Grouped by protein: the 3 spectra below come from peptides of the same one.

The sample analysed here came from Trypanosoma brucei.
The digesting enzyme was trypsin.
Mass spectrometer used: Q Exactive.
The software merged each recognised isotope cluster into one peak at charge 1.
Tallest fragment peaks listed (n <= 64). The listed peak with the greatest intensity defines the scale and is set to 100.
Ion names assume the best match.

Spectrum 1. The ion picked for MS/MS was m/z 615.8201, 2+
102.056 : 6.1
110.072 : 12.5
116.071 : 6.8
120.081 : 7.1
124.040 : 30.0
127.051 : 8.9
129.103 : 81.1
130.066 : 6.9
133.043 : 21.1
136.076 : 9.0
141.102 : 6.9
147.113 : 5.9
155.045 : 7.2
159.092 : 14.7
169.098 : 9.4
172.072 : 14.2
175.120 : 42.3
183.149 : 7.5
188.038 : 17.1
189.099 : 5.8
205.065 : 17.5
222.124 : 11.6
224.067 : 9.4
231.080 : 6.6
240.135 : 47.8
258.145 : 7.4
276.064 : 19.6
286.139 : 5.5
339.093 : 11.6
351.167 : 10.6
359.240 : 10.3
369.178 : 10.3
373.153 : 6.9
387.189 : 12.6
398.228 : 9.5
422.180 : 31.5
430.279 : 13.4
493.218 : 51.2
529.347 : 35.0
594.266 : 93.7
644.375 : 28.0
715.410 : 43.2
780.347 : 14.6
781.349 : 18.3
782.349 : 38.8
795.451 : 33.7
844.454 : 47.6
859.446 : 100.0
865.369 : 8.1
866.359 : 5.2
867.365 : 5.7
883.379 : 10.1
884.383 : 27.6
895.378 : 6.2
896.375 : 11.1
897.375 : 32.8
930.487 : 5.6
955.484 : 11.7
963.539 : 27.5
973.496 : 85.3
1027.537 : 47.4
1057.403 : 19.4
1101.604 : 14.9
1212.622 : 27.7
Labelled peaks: y1 at 175.120, y3 at 359.240, y4 at 430.279, y5 at 529.347, y6 at 644.375, y7 at 715.410, y8 at 844.454, y9 at 973.496, b2 at 258.145, b3 at 387.189, y9-H2O at 955.484, b2-H2O at 240.135, b3-H2O at 369.178, a1 at 102.056, internal-ADV at 286.139
Putative peptide: EKEEADVAALR 0.99

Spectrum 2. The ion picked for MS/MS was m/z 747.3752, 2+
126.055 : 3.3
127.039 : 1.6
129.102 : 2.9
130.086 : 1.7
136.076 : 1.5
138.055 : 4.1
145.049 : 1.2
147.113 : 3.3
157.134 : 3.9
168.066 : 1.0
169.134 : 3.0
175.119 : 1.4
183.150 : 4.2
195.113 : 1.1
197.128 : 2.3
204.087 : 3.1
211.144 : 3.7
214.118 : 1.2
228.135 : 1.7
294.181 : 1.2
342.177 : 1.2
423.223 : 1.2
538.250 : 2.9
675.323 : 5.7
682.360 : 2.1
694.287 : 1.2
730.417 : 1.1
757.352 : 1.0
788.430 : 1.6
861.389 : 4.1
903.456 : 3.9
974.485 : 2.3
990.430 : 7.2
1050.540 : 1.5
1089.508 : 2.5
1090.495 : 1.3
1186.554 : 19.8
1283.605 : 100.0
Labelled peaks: y1 at 175.119, y6 at 675.323, y8 at 861.389, y9 at 990.430, y10 at 1089.508, y11 at 1186.554, y12 at 1283.605, b2 at 211.144, a2 at 183.150, internal-PV-CO at 169.134, internal-PP at 195.113, internal-PV at 197.128, internal-PPV at 294.181, internal-PPVE at 423.223, internal-PPVED at 538.250
Putative peptide: PLPPVEDAPNSMAR 0.99

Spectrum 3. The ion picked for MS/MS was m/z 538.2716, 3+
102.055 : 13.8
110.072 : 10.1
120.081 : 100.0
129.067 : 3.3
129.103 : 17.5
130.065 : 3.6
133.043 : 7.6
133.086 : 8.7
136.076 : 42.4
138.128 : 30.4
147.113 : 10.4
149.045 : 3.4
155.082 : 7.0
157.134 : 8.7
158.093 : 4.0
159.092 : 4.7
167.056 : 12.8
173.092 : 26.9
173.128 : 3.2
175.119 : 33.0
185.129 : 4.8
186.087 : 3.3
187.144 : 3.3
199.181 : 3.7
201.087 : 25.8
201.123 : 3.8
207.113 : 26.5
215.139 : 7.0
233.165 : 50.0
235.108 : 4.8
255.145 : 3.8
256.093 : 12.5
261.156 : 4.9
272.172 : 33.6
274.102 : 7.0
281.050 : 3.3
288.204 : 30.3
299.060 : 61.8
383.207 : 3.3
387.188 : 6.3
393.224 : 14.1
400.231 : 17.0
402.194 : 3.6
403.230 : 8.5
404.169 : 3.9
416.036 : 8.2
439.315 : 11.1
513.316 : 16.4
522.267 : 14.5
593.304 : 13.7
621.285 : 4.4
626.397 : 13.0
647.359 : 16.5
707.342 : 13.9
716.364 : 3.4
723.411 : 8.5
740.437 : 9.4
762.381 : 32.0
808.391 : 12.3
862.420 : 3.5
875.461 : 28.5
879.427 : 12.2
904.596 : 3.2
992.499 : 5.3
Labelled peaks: y1 at 175.119, y3 at 393.224, y4 at 522.267, y5 at 593.304, y6 at 707.342, y7 at 808.391, y8 at 879.427, y9 at 992.499, b2 at 235.108, b6 at 621.285, y1-NH3 at 158.093, y14-H2O++ at 762.381, b7-H2O at 716.364, a2 at 207.113, internal-DSA-H2O at 256.093, internal-DSA at 274.102, internal-DSAL at 387.188, immonium E at 102.055, immonium F at 120.081, immonium Y at 136.076
Putative peptide: AYDSALLATNAEFAR 0.99

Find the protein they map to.
Trichohyalin-plectin-homology domain-containing protein (Tb11.01.2800, Q383H7).

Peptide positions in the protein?
PLPPVEDAPNSMAR (2-15), AYDSALLATNAEFAR (134-148), EKEEADVAALR (185-195).

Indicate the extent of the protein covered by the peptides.
11% (40 of 348 residues).